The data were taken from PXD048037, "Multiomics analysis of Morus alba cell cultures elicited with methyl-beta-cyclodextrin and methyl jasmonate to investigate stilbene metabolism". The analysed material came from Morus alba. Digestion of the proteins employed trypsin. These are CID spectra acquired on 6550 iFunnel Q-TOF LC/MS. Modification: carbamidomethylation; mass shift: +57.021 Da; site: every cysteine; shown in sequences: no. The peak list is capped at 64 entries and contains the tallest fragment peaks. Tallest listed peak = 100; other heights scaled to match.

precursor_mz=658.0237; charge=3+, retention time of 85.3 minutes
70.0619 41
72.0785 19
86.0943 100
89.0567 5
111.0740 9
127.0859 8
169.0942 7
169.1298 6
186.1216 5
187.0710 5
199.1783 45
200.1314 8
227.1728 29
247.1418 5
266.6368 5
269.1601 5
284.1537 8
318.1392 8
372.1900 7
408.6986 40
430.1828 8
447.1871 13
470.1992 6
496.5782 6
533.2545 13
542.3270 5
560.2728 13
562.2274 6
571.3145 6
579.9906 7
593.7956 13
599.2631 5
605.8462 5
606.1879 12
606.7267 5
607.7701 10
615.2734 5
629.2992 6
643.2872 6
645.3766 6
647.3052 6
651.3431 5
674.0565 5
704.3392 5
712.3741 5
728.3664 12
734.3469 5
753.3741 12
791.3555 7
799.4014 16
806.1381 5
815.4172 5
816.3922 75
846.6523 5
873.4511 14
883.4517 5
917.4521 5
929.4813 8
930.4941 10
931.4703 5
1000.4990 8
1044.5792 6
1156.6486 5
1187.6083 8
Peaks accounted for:
mz,ion
533.2545,y5
816.3922,y7
408.6986,y7++
929.4813,y8
1000.4990,y9
873.4511,y16++
227.1728,b2
1156.6486,b11
199.1783,a2
187.0710,EG internal
447.1871,PGYE internal
470.1992,PWEG internal
560.2728,PGYEI internal
647.3052,PGYEIS internal
72.0785,immonium V
86.0943,immonium L/I
Top candidate: IIPGYEISVAIPWEGEAK [0.90]
Modifications: none | Molecular formula: C93H142N20O27 | Calculated mass: 1971.0353 Da | Bond coverage: 5 of 17 | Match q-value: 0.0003 | Source protein: Activator of 90 kDa heat shock protein ATPase-1-like protein (L484_028032, W9SFX3) | Precursor neutral mass: 1971.049 Da | Order not shown by the fragments: P3-V9, P12-W13, E14-K18